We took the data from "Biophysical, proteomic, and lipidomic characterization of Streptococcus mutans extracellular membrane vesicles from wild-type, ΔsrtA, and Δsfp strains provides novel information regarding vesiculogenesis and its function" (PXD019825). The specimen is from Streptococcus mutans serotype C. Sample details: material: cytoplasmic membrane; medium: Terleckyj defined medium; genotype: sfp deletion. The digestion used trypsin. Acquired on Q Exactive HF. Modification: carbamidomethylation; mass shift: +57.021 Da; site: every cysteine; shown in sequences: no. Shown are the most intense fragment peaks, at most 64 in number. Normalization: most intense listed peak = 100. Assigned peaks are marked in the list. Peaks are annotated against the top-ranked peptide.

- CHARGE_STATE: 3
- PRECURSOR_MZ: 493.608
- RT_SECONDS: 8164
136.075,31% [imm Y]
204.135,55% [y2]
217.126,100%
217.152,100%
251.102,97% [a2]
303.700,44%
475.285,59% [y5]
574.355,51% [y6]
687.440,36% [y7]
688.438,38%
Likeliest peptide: DYSDVLVLVASIGK
ID confidence: probable, 90%
Modified residues: none | Matched intensity: 54% | Bond coverage: 4 of 13 | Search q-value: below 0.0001 | Protein: Alanine--tRNA ligase (alaS, Q8CWY0) | Location: 801-814 | Taxon: Streptococcus mutans | Precursor neutral mass: 1477.802 Da | Residues whose order the peaks leave open: D1-V7, A10-I12, G13-K14